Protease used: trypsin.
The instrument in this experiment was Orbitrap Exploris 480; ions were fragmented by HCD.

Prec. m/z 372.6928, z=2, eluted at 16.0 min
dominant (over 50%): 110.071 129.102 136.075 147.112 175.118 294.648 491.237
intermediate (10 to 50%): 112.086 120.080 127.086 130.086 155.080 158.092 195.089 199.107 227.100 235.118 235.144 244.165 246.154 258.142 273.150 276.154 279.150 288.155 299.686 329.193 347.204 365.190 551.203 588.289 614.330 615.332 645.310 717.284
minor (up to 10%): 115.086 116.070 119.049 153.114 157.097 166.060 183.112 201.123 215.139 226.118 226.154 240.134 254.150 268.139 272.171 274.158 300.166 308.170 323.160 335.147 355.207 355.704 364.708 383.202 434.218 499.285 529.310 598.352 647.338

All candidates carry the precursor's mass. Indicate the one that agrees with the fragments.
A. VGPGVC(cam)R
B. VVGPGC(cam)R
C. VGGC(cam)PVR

Result: A, VGPGVC(cam)R.

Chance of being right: 99%
Ion assignments: immonium R-NH3 at 112.086, a2 at 129.102, b2 at 157.097, y1-NH3 at 158.092, y1 at 175.118, a3 at 226.154, b3 at 254.150, y5++ at 294.648, y6++ at 323.160, y2 at 335.147, y3 at 434.218, y4 at 491.237, y5 at 588.289, y6 at 645.310